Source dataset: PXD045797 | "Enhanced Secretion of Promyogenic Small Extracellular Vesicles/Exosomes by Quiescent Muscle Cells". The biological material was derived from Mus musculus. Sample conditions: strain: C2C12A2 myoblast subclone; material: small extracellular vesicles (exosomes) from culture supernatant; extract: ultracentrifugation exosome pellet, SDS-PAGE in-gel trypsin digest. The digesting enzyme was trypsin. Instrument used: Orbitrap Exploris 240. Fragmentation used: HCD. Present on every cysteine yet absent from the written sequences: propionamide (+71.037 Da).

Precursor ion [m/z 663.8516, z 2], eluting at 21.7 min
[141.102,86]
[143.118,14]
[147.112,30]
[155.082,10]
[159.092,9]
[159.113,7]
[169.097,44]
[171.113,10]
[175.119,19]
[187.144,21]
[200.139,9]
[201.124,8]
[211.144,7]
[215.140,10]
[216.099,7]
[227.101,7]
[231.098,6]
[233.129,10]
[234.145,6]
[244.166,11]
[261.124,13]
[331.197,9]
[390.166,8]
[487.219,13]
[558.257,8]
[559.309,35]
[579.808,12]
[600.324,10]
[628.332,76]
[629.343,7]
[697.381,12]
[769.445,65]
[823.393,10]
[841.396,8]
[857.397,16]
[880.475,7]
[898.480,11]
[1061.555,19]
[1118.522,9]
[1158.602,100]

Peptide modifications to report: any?
No, there is none to report.

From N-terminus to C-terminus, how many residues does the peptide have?
12 residues in total.

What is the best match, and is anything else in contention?
APPYEPLPESVK
Confidence: confident

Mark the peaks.
141.102  a2
147.112  y1
169.097  b2
211.144  internal-PL
227.101  internal-EP
233.129  internal-PY-CO
261.124  internal-PY
390.166  internal-PYE
487.219  internal-PPYE
558.257  b5
559.309  y5
579.808  y10(2+)
628.332  y11(2+)
769.445  y7
880.475  y8-H2O
898.480  y8
1061.555  y9
1158.602  y10

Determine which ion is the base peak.
The peak at m/z 1158.602 is assigned to y10, which represents the last 10 residues (PYEPLPESVK), charge 1+.

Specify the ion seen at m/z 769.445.
What appears at m/z 769.445 is y7, namely the last 7 residues (PLPESVK), charge 1+.

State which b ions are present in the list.
b2 and b5.